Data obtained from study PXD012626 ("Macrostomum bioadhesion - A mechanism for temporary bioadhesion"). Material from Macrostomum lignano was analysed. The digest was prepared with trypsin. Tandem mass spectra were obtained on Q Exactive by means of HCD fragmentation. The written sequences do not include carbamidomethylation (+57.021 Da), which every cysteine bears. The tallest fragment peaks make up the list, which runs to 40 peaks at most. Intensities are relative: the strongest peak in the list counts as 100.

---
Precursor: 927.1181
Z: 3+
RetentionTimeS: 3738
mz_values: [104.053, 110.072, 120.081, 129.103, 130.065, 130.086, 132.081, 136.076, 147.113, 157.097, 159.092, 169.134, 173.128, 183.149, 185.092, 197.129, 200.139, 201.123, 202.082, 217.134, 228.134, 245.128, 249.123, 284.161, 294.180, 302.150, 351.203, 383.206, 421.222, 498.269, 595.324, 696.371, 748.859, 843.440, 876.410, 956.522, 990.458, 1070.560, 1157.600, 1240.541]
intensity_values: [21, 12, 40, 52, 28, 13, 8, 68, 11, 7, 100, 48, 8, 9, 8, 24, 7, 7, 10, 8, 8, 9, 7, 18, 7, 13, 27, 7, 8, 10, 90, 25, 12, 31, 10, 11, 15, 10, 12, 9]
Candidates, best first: {"KVADETTMNYSPVWSNIFTPFGFK": "confident"}
Modifications: none
Formula: C130H187N29O37S
Monoisotopic mass: 2778.3363 Da
Precursor error: -1.4 ppm
Intensity explained: 89%
Cleavages seen: 13 of 23
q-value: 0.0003
Neutral mass: 2778.332 Da
Peak identities: 104.05 imm M | 120.08 imm F | 129.10 y1-H2O | 130.09 y1-NH3 | 136.08 imm Y | 147.11 y1 | 157.10 int(SP-CO) | 159.09 imm W | 169.13 int(PV-CO) | 185.09 int(SP) | 197.13 int(PV) | 200.14 int(NI-CO) | 202.08 int(SN) | 217.13 int(PF-CO) | 228.13 int(NI) | 245.13 int(PF) | 249.12 int(FT) | 284.16 int(SPV) | 294.18 y2 | 302.15 int(PFG) | 351.20 y3 | 383.21 int(PVW) | 498.27 y4 | 595.32 y5 | 696.37 y6 | 843.44 y7 | 876.41 b8 | 956.52 y8 | 990.46 b9 | 1070.56 y9 | 1157.60 y10 | 1240.54 b11